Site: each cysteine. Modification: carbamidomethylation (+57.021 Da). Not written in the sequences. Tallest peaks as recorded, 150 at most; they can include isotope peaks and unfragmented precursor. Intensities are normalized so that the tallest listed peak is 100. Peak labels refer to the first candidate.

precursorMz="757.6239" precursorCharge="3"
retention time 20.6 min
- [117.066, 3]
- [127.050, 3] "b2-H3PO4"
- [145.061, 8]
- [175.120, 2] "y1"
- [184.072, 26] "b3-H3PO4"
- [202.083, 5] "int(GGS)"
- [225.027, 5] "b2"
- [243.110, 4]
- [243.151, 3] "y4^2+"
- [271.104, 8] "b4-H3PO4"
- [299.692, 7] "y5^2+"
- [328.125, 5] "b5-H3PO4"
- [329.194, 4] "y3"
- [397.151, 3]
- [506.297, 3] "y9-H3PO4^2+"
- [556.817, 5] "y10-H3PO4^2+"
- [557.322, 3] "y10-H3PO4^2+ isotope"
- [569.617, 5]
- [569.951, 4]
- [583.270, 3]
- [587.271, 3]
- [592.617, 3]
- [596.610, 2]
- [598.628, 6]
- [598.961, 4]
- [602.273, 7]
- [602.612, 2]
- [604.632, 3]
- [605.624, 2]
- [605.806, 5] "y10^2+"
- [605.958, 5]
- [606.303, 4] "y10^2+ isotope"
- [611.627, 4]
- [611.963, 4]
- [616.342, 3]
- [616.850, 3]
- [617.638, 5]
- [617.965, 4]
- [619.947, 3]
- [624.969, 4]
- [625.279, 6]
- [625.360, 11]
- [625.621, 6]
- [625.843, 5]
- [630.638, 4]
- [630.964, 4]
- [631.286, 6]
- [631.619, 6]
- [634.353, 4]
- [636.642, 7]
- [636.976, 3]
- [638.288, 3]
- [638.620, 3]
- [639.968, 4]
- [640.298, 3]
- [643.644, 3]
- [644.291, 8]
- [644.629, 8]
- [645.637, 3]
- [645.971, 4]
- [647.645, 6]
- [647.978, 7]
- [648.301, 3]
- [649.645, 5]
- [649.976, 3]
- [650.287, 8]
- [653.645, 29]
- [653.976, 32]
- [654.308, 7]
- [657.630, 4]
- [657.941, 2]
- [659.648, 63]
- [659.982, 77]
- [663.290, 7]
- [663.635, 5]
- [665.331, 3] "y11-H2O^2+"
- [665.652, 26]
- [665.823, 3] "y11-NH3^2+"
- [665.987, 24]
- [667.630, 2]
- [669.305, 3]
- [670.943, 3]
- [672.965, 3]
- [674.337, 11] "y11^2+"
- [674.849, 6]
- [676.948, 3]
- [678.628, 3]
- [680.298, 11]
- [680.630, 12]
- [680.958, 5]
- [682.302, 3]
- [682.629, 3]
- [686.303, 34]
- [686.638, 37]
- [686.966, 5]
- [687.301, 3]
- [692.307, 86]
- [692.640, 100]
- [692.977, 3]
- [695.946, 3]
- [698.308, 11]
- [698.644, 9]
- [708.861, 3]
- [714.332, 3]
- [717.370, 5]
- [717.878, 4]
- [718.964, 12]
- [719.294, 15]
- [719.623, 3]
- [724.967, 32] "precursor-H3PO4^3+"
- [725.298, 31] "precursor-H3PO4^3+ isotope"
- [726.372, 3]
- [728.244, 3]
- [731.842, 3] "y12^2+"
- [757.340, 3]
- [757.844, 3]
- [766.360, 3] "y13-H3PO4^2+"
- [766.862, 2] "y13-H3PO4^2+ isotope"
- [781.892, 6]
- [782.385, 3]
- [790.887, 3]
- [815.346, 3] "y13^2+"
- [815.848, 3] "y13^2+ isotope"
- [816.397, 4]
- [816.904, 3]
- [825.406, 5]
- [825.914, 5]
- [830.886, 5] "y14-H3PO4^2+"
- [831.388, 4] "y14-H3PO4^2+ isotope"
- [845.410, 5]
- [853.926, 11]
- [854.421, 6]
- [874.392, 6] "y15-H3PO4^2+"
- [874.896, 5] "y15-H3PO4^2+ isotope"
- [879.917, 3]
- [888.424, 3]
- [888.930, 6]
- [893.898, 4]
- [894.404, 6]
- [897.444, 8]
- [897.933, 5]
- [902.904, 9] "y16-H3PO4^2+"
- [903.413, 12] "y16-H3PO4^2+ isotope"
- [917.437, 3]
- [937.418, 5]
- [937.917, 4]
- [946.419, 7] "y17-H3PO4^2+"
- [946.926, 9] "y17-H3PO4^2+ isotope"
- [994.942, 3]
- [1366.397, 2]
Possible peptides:
1. S[Phospho]GGSGSES[Phospho]DHTTRSS[Phospho]LRGPR (20%)
2. SGGS[Phospho]GSES[Phospho]DHTTRSS[Phospho]LRGPR (15%)
3. S[Phospho]GGSGSES[Phospho]DHTT[Phospho]RSSLRGPR (15%)
4. S[Phospho]GGSGSES[Phospho]DHTTRS[Phospho]SLRGPR (15%)
Observed mass: 2269.850 Da

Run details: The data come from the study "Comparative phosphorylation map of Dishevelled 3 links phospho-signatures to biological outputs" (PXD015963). Species of origin: Homo sapiens. The digestion used trypsin. Fragment spectra were generated by HCD and measured on LTQ Orbitrap Elite.